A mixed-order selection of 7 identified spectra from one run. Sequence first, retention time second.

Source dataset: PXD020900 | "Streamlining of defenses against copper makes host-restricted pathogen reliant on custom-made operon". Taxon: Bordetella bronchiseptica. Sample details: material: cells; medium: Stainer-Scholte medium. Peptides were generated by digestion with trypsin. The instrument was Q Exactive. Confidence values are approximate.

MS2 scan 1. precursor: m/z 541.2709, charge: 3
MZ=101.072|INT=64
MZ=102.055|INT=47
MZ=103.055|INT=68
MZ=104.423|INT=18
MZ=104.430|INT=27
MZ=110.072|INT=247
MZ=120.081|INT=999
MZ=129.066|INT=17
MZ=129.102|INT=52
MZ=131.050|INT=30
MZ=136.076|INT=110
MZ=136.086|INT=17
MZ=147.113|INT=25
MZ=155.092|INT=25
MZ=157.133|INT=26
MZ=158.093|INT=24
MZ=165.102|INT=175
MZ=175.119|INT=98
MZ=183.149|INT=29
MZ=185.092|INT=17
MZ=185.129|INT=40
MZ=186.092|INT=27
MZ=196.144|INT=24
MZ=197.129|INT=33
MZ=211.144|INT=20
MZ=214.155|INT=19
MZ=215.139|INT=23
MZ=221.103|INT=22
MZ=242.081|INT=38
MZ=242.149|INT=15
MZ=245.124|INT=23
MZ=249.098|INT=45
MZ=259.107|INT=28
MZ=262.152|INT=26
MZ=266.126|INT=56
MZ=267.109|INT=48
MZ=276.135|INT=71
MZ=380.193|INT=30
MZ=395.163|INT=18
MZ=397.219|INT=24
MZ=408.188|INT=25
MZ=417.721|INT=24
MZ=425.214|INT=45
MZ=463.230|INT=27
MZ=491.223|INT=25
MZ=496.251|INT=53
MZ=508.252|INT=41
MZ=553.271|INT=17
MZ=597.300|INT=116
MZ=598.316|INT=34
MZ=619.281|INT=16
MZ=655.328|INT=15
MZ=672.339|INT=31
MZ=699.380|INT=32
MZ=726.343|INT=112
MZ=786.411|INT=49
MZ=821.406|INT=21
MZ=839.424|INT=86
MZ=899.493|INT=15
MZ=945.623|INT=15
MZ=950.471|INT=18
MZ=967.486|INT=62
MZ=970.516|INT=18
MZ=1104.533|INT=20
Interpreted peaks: y1 +R = 175.119; y2 +S = 262.152; y3 +Y = 425.214; y4 +A = 496.251; y5 +T = 597.300; y6 +E = 726.343; y7 +I = 839.424; y8 +Q = 967.486; b2 +FQ = 276.135; y1-NH3 = 158.093; y2-NH3 = 245.124; y3-NH3 = 408.188; b2-NH3 = 259.107; int QI-CO = 214.155; int QI = 242.149; int EH-H2O = 249.098; int HQ = 266.126; int EH = 267.109; int IEH = 380.193; int QIEH = 508.252; imm Q = 101.072; imm E = 102.055; imm H = 110.072; imm F = 120.081; imm Y = 136.076
Ranking:
1) FQIEHQIETAYSR [high, 99%]
Recorded at 119.5 min

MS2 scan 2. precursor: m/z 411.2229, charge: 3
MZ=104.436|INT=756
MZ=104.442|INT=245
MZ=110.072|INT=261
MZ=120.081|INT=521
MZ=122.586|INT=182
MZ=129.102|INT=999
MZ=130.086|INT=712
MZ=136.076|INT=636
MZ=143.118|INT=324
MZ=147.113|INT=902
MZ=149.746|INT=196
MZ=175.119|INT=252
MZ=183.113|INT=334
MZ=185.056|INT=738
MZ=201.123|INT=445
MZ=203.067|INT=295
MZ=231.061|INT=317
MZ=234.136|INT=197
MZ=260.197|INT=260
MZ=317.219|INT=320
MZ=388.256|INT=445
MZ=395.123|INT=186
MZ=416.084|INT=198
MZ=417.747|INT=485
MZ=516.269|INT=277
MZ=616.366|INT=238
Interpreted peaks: y1 +K = 147.113; y2 +L = 260.197; y3 +G = 317.219; y4 +A = 388.256; y6 +DI = 616.366; b2 +DD = 231.061; y1-H2O = 129.102; y1-NH3 = 130.086; a2 = 203.067
Ranking:
1) DDSGIKDIAGLK [high, 99%]
Recorded at 113.3 min

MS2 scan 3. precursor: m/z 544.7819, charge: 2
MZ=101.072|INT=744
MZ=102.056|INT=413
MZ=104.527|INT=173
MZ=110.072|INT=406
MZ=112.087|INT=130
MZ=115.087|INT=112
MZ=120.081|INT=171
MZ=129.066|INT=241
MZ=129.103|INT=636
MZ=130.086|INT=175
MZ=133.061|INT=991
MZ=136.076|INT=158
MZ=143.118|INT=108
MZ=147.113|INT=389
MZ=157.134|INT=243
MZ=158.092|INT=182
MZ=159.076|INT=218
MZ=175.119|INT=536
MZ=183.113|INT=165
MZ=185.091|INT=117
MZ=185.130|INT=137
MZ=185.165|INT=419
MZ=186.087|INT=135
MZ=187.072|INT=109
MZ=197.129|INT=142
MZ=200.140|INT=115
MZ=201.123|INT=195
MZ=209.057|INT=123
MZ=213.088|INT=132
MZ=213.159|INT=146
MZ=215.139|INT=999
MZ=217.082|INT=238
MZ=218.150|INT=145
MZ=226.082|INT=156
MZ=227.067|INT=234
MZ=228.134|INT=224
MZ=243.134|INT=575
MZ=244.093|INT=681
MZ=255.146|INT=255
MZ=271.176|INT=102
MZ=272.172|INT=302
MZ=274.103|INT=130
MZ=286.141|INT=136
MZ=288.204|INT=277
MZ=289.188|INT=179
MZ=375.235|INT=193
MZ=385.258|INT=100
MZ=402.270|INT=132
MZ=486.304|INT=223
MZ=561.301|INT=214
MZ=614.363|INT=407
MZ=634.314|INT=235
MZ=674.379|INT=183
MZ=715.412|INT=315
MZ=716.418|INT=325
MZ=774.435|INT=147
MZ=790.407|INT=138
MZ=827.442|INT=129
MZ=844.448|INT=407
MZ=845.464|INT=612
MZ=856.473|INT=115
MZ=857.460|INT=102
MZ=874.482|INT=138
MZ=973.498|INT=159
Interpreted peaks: y1 +K = 147.113; y2 +A = 218.150; y3 +A = 289.188; y4 +L = 402.270; y8 = 774.435; b2 +DQ = 244.093; y1-H2O = 129.103; y1-NH3 = 130.086; y2-H2O = 200.140; y2-NH3 = 201.123; y3-H2O = 271.176; b2-H2O = 226.082; b2-NH3 = 227.067; imm Q = 101.072
Ranking:
1) DQASADVLAAK [high, 99%]
Probably mixed in: LEETGATLPR, charge 2, m/z 543.79; its peaks: y1 = 175.119; b2 = 243.134; y2 = 272.172; y3 = 385.258; y4 = 486.304; y6 = 614.363; y7 = 715.412; y8 = 844.448; y9 = 973.498
Recorded at 82.6 min

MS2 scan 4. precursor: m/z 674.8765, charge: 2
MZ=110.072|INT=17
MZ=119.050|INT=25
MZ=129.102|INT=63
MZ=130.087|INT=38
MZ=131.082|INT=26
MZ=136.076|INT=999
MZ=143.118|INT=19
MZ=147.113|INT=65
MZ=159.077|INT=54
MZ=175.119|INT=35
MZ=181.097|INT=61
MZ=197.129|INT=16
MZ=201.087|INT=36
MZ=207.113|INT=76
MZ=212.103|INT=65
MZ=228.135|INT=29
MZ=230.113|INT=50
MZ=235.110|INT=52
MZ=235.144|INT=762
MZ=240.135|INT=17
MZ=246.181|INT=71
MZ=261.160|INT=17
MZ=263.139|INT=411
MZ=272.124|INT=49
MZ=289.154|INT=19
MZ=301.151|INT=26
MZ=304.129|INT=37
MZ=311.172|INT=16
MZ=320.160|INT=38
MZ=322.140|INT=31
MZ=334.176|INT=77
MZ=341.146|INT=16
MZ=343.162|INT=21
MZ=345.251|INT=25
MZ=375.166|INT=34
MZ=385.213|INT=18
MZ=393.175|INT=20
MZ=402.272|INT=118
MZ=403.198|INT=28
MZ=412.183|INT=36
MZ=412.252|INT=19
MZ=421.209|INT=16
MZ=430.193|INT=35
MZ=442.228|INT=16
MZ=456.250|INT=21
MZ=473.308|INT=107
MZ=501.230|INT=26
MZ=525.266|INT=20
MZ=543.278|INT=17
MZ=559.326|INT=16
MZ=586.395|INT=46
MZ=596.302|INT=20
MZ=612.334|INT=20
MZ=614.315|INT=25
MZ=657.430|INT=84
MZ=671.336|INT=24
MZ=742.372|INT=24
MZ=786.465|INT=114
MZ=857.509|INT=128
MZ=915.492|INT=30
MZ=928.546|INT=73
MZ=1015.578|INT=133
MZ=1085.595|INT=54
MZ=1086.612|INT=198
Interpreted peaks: y1 +K = 147.113; y2 +V = 246.181; y3 +V = 345.251; y4 +G = 402.272; y5 +A = 473.308; y6 +L = 586.395; y7 +A = 657.430; y8 +E = 786.465; y9 +A = 857.509; y10 +A = 928.546; y11 +S = 1015.578; y12 +A = 1086.612; b2 +VY = 263.139; b3 +A = 334.176; b4 +S = 421.209; y1-H2O = 129.102; y1-NH3 = 130.087; b4-H2O = 403.198; a2 = 235.144; int AS-CO = 131.082; int AS = 159.077; int AE = 201.087; int YA-CO = 207.113; int ASA-H2O = 212.103; int AGV = 228.135; int ASA = 230.113; int YA = 235.110; int AAE = 272.124; int ASAA = 301.151; int YAS-H2O = 304.129; int YAS = 322.140; int AAEA = 343.162; int YASA = 393.175; imm Y = 136.076
Ranking:
1) VYASAAEALAGVVK [high, 99%]
Recorded at 168.8 min

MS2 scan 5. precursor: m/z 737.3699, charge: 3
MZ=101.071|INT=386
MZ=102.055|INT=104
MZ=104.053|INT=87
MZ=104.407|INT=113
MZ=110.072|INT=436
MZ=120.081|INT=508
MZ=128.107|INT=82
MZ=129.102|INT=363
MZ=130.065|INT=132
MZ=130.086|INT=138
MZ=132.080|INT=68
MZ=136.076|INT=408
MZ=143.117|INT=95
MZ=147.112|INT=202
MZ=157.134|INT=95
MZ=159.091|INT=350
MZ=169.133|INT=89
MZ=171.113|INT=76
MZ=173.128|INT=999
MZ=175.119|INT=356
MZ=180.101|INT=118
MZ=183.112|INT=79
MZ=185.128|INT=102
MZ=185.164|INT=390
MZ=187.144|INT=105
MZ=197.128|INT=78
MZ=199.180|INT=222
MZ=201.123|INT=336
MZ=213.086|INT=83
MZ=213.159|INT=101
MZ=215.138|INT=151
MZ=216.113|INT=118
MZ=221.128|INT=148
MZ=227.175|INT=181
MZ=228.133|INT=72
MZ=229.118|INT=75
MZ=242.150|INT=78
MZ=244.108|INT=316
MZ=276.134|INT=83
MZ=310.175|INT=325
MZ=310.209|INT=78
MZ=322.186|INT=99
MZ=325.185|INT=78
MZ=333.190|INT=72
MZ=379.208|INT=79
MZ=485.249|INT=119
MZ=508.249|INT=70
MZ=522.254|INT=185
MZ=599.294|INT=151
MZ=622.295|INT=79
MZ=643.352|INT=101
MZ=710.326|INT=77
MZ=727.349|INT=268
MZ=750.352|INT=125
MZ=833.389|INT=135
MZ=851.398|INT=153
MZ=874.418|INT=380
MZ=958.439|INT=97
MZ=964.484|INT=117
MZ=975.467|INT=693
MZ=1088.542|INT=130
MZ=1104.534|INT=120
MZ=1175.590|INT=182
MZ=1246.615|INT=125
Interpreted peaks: y1 +R = 175.119; y2 +F = 322.186; y3 +Y = 485.249; y4 +N = 599.294; y5 +Q = 727.349; y6 +F = 874.418; y7 +T = 975.467; y8 +I = 1088.542; y9 +S = 1175.590; y10 +A = 1246.615; b2 +IQ = 242.150; b3 +H = 379.208; b4 +E = 508.249; b5 +N = 622.295; b6 +Q = 750.352; b7 +T = 851.398; b8 +L = 964.484; y5-NH3 = 710.326; y7-NH3 = 958.439; b7-H2O = 833.389; b10-H2O = 1104.534; int LA-CO = 157.134; int SI-CO = 173.128; int SI-H2O = 183.112; int LA = 185.128; int TL-CO = 187.144; int TL-H2O = 197.128; int SI = 201.123; int TL = 215.138; int FQ = 276.134; imm Q = 101.071; imm E = 102.055; imm H = 110.072; imm F = 120.081; imm Y = 136.076
Ranking:
1) IQHENQTLASITFQNYFR [high, 99%]
Recorded at 184.7 min

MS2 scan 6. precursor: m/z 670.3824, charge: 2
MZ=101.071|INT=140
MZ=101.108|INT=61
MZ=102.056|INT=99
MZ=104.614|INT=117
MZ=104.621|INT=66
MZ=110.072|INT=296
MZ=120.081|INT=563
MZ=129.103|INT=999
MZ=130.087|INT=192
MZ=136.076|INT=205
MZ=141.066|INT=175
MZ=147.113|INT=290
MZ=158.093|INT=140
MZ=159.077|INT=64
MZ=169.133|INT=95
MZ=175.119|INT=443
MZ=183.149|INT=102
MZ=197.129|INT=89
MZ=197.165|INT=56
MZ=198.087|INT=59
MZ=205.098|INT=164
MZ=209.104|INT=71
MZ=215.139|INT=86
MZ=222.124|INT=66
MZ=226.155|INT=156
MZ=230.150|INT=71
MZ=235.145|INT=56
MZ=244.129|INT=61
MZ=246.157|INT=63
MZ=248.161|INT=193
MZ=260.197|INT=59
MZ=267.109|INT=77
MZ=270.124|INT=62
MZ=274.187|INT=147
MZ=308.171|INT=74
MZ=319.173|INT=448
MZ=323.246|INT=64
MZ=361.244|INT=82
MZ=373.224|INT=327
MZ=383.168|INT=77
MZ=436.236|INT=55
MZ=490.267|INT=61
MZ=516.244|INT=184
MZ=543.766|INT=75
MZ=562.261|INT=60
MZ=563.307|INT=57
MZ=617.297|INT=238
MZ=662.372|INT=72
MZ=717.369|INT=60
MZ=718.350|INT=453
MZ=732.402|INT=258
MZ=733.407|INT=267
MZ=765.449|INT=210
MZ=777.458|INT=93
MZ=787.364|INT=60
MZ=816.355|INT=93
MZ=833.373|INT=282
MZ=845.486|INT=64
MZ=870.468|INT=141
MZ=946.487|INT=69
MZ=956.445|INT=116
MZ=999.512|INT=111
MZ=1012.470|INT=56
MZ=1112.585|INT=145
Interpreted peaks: y1 +K = 147.113; y2 +T = 248.161; y3 +L = 361.244; y5 +SD = 563.307; y6 +V = 662.372; y7 +A = 733.407; y8 +H = 870.468; y9 +E = 999.512; y10 +I = 1112.585; b7 = 777.458; b9(2+) +SD = 490.267; y1-H2O = 129.103; y1-NH3 = 130.087; y2-H2O = 230.150; b3-H2O = 323.246; a1 = 101.108; int HAV = 308.171; imm E = 102.056; imm H = 110.072
Ranking:
1) KVIEHAVSDLTK [high, 99%]
Recorded at 60.4 min

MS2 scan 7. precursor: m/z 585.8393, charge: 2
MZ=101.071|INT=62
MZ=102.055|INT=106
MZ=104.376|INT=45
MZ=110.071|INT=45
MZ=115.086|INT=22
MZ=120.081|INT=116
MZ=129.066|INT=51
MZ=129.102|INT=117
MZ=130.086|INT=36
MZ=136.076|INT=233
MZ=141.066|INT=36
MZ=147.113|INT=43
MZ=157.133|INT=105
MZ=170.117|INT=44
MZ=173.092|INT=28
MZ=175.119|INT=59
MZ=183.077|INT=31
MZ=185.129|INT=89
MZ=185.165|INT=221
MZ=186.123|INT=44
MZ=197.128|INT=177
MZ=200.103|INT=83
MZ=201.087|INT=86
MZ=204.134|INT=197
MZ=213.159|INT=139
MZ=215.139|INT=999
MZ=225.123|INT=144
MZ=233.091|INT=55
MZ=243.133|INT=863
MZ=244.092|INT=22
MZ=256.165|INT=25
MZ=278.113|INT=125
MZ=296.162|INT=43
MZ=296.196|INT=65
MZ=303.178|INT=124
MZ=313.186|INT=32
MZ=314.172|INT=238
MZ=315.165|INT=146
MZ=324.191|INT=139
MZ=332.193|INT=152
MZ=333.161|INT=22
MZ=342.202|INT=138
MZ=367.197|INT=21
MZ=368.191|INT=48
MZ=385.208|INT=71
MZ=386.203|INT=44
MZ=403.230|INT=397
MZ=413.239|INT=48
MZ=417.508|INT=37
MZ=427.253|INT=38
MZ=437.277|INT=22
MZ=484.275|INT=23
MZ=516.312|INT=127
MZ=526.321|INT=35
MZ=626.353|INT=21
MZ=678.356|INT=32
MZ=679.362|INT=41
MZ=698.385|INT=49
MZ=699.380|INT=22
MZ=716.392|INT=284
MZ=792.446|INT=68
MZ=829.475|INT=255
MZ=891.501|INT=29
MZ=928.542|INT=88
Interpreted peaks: y1 +K = 147.113; y2 +G = 204.134; y3 +Q = 332.193; y4 +A = 403.230; y5 +I = 516.312; y7 +EA = 716.392; y8 +L = 829.475; y9 +V = 928.542; b2 +EL = 243.133; b3 +V = 342.202; y1-H2O = 129.102; y1-NH3 = 130.086; y2-H2O = 186.123; y3-NH3 = 315.165; y4-NH3 = 386.203; y7-H2O = 698.385; b2-H2O = 225.123; b3-H2O = 324.191; b4-H2O = 437.277; a1 = 102.055; a2 = 215.139; int AI-CO = 157.133; int EA-CO = 173.092; int EA-H2O = 183.077; int AI = 185.129; int LV-CO = 185.165; int AQ = 200.103; int EA = 201.087; int LV = 213.159; int AIA = 256.165; int LEA-H2O = 296.162; int IAQ = 313.186; int LEA = 314.172; int EAIA = 385.208; int VLEA = 413.239; int LEAI = 427.253; imm Q = 101.071
Ranking:
1) ELVLEAIAQGK [high, 99%]
Recorded at 165.6 min